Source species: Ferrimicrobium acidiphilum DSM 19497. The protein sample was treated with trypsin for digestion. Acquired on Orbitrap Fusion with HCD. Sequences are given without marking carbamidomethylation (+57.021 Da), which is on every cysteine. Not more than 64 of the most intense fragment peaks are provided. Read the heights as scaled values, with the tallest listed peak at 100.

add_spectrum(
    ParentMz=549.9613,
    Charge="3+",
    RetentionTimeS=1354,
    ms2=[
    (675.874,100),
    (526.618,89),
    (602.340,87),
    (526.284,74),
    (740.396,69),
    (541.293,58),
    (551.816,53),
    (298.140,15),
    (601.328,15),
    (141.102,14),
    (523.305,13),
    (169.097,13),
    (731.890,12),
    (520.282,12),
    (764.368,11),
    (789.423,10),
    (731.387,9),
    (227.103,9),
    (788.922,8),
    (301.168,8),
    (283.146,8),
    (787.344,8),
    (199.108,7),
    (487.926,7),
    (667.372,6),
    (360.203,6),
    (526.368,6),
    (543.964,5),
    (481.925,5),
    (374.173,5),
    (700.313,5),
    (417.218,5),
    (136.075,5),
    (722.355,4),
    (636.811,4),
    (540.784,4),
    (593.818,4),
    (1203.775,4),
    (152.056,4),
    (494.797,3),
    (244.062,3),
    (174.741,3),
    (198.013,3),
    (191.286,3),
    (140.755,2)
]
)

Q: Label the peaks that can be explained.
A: 141.102 = a2 | 169.097 = b2 | 199.108 = internal PQ(+0.98)-CO | 227.103 = internal PQ(+0.98) | 298.140 = b3 | 360.203 = y6++ | 374.173 = internal PQ(+0.98)F | 494.797 = y9++ | 523.305 = y10++ | 526.284 = y15+++ | 526.618 = y15+++ isotope | 543.964 = prec-H2O+++ | 551.816 = y11++ | 602.340 = y12++ | 675.874 = y13++ | 731.387 = y14-H2O++ | 731.890 = y14-H2O++ isotope | 740.396 = y14++ | 788.922 = y15++ | 789.423 = y15++ isotope

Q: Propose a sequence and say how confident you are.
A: {"APQ(+0.98)FTGGGIVHGPRPR": 0.99}